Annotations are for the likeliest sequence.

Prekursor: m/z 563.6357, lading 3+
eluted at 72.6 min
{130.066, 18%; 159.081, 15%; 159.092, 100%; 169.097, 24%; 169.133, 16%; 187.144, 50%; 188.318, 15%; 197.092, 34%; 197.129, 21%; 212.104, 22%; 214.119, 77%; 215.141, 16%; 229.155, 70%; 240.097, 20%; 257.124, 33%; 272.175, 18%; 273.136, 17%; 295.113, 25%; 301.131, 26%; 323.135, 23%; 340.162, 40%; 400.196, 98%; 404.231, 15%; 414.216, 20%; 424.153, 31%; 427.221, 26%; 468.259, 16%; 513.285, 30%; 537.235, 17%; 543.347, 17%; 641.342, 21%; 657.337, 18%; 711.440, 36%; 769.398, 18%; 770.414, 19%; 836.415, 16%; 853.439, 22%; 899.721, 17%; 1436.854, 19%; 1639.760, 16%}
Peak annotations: y5 543.347; y5²⁺ 272.175; y7 711.440; b2 295.113; b3 424.153; b4 537.235
Likeliest peptide: M[Oxidation]FELVDNIPASPVIK
Probability correct: 0.90
Other candidates: none
Molecular formula: C77H125N17O23S
Error: -0.1 ppm
Explained intensity: 13%
Bond coverage: 5 of 14
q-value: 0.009

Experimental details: The peptides come from proteins digested with trypsin. Precursors were fragmented using HCD; instrument: Q Exactive.